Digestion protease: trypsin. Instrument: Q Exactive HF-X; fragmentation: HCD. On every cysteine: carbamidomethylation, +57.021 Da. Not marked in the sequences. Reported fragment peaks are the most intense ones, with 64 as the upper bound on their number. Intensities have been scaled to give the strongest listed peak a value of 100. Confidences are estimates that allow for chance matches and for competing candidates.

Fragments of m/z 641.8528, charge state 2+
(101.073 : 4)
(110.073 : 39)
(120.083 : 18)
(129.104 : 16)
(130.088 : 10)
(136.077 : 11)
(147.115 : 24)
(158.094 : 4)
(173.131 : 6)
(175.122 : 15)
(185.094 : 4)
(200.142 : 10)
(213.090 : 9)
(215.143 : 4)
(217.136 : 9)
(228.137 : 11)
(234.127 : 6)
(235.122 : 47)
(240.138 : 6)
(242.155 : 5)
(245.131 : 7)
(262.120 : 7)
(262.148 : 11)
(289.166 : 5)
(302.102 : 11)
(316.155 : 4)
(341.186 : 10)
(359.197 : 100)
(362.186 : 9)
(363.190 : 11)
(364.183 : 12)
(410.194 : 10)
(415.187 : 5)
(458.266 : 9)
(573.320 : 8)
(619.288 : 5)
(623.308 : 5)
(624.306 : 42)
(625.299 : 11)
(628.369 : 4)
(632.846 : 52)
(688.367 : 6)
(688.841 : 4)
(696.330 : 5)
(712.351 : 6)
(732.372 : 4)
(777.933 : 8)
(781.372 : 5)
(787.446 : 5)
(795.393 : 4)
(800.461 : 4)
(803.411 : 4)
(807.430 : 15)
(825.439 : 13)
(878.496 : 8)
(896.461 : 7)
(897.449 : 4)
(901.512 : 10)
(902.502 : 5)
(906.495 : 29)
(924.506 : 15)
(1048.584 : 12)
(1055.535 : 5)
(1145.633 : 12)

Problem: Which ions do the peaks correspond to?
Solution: y1 +K at 147.115, y3 +PD at 359.197, y4 +V at 458.266, y6 +GI at 628.369, y8 +TA at 800.461, y9 +T at 901.512, y10 +F at 1048.584, y11 +P at 1145.633, y11 2+ at 573.320, b2 +HP at 235.122, b7 at 712.351, b8 +I at 825.439, b9 +V at 924.506, y1-H2O at 129.104, y1-NH3 at 130.088, y3-H2O at 341.186, b3-H2O at 364.183, b8-H2O at 807.430, b9-H2O at 906.495, precursor-H2O 2+ at 632.846, PD-CO internal at 185.094, PD internal at 213.090, PF-CO internal at 217.136, AGI internal at 242.155, PF internal at 245.131, immonium H at 110.073, immonium F at 120.083

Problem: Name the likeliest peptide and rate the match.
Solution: HPFTTAGIVPDK
Estimated probability: 0.99

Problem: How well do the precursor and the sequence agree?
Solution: m/z (calc) = 641.8431; error = +15.0 ppm.

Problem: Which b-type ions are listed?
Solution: b2, b7, b8 and b9.

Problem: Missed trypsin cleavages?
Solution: Zero.

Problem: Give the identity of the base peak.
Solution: m/z: 359.197 | Ion: y3 | Description: the last 3 residues (PDK), charge 1+